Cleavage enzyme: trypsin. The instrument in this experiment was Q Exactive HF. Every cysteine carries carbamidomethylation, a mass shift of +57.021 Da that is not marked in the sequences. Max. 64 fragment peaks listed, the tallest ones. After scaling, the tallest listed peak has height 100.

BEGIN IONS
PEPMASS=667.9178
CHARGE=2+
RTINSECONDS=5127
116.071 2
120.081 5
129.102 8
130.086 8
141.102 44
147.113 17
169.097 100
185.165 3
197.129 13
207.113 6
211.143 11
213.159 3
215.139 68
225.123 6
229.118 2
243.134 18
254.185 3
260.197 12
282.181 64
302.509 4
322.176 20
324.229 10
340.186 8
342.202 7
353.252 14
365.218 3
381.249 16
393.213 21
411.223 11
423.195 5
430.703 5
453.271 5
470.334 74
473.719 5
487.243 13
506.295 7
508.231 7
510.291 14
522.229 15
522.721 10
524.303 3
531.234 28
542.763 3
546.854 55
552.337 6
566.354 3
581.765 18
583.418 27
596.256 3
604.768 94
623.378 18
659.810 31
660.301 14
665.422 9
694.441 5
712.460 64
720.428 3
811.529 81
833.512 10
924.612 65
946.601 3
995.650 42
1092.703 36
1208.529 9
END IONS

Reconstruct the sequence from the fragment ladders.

With m/z 667.9178 and charge 2+, the precursor has a neutral mass of 1333.821 Da.

From a start of water plus a proton (19.018), the y ions read from the C-terminal end:
y1 147.113: +128.095 = K
y2 260.197: +113.084 = L/I
y4 470.334: +210.137 = tentatively L/I + P, order unknown
y5 583.418: +113.084 = L/I
y6 712.460: +129.042 = E
y7 811.529: +99.069 = V
y8 924.612: +113.083 = L/I
y9 995.650: +71.038 = A
y10 1092.703: +97.053 = P
Gap from the last y ion to MH+: 242.13 = tentatively E + L/I, or K + N, order unknown

b ions: N-terminus first, starting mass one proton (1.007):
b2 243.134: +242.127 = tentatively E + L/I, or K + N, order unknown
b3 340.186: +97.052 = P
b4 411.223: +71.037 = A
b5 524.303: +113.080 = L/I
b6 623.378: +99.075 = V

Together the steps give [242.127]PALVEL[210.137]LK, with each open stretch written as its mass. Each L may be isoleucine.

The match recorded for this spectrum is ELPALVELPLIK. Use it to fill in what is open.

242.127: EL, 242.127 by calculation
210.137: PL, 210.137 by calculation
Total: 1333.822 Da calculated, 1333.821 Da from the precursor.

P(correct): 99%
Matched peaks: y1-H2O = 129.102, y1-NH3 = 130.086, int PA-CO = 141.102, y1 = 147.113, int PA = 169.097, int LV-CO = 185.165, int LP = 211.143, int LV = 213.159, a2 = 215.139, b2-H2O = 225.123, int VE = 229.118, b2 = 243.134, y2 = 260.197, int LPA = 282.181, b3-H2O = 322.176, int LPL = 324.229, b3 = 340.186, int LVE = 342.202, int PALV = 381.249, b4-H2O = 393.213, b4 = 411.223, int ELPL = 453.271, y4 = 470.334, b5-H2O = 506.295, int PALVE = 510.291, b5 = 524.303, y10++ = 546.854, y5 = 583.418, b6 = 623.378, y6 = 712.460, y7 = 811.529, y8 = 924.612, y9 = 995.650, y10 = 1092.703